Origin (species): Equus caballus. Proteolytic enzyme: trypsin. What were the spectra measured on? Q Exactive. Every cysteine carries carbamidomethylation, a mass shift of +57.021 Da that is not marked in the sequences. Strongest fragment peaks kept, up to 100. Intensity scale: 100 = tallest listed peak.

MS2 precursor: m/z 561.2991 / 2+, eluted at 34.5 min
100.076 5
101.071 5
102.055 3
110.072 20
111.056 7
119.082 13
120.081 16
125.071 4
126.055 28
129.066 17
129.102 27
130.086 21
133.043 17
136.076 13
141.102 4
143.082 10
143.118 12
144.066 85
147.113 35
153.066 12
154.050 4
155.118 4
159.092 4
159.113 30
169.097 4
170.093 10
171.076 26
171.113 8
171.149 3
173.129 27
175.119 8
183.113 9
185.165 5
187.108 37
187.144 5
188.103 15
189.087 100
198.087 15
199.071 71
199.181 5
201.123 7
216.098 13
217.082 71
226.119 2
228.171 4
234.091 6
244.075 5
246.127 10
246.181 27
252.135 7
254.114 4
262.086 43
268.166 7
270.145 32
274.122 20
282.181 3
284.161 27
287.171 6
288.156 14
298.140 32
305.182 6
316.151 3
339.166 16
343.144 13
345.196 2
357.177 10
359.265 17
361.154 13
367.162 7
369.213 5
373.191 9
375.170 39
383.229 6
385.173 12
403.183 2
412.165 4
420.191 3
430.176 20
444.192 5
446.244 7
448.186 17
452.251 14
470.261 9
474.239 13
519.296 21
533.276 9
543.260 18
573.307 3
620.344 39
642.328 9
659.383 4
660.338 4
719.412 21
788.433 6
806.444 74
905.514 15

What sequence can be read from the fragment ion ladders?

Given a precursor m/z of 561.2991 and a charge of 2+, the neutral mass equals 1120.584 Da.

y ladder, starting at 19.018 for water plus a proton, read from the C-terminus:
y1 147.113: +128.095 = K
y2 246.181: +99.068 = V
y3 359.265: +113.084 = L/I
y4 519.296: +160.031 = C(+57.02)
y5 620.344: +101.048 = T
y6 719.412: +99.068 = V
y7 806.444: +87.032 = S
y8 905.514: +99.070 = V
Interval from the last y ion to the full peptide (MH+): 216.08 = maybe D + T, or E + S; order not shown

For the b series, read from the N-terminus and start from a proton (1.007):
b2 217.082: +216.075 = maybe D + T, or E + S; order not shown
b3 316.151: +99.069 = V
b4 403.183: +87.032 = S

What the steps support is {216.075}VSVTCLVK; they leave the rest open. Read L as L or I.

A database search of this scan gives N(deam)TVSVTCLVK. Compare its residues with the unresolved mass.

- N(deam)T: calculated 216.075, observed 216.075
Calculated mass 1120.580 Da; observed 1120.584 Da.

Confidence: 99%
Ions assigned: 129.102 y1-H2O, 130.086 y1-NH3, 133.043 immonium C(cam), 147.113 y1, 189.087 a2, 199.071 b2-H2O, 217.082 b2, 228.171 y2-H2O, 246.181 y2, 288.156 a3, 298.140 b3-H2O, 316.151 b3, 343.144 VTC-H2O internal, 359.265 y3, 361.154 VTC internal, 373.191 CLV internal, 375.170 TCL internal, 385.173 b4-H2O, 403.183 b4, 448.186 SVTC internal, 474.239 VTCL internal, 519.296 y4, 620.344 y5, 719.412 y6, 788.433 y7-H2O, 806.444 y7, 905.514 y8